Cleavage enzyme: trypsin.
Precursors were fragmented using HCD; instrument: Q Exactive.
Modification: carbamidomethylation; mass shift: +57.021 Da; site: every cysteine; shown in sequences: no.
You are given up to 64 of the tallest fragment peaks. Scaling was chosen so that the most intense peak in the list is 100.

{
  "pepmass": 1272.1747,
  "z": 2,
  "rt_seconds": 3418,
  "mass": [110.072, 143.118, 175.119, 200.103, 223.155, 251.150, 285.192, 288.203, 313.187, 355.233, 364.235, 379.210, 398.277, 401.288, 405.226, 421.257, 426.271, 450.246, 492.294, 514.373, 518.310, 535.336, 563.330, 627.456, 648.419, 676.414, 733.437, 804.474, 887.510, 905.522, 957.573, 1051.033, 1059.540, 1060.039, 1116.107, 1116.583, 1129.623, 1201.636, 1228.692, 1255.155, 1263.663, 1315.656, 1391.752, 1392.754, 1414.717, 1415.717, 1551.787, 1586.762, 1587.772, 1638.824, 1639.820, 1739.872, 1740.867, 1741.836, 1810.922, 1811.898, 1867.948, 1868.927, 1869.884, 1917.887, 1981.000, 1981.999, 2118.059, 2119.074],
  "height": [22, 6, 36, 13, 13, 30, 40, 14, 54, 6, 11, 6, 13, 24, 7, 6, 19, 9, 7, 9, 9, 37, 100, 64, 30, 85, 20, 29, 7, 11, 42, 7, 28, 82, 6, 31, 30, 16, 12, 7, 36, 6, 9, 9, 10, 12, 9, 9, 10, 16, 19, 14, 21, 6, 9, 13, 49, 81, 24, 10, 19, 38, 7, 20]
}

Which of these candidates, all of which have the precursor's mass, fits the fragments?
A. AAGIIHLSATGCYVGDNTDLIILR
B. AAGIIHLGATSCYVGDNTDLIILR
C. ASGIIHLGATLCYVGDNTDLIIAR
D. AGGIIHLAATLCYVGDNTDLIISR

Answer: B
Number of matched b and y ions: 22 for A, 26 for B, 1 for C and 7 for D.

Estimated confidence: confident, 99%
Matched peaks: y1 at 175.119 | y2 at 288.203 | y3 at 401.288 | y4 at 514.373 | y5 at 627.456 | y8 at 957.573 | y10 at 1129.623 | y11 at 1228.692 | y12 at 1391.752 | y13 at 1551.787 | y14 at 1638.824 | y15 at 1739.872 | y18 at 1981.000 | y19 at 2118.059 | y19(2+) at 1059.540 | b3 at 200.103 | b4 at 313.187 | b5 at 426.271 | b6 at 563.330 | b7 at 676.414 | b8 at 733.437 | b9 at 804.474 | b10 at 905.522 | b13 at 1315.656 | b14 at 1414.717 | b16 at 1586.762 | y19-NH3(2+) at 1051.033 | b10-H2O at 887.510 | a4 at 285.192 | a5 at 398.277 | a6 at 535.336 | a7 at 648.419 | prec-NH3(2+) at 1263.663 | int. IH-CO at 223.155 | int. IH at 251.150 | int. AGII at 355.233 | int. IIH at 364.235 | int. HLGA at 379.210 | int. GIIH at 421.257 | Imm-H at 110.072 | y12 13C at 1392.754 | b14 13C at 1415.717 | b16 13C at 1587.772 | y14 13C at 1639.820 | y15 13C at 1740.867 | y18 13C at 1981.999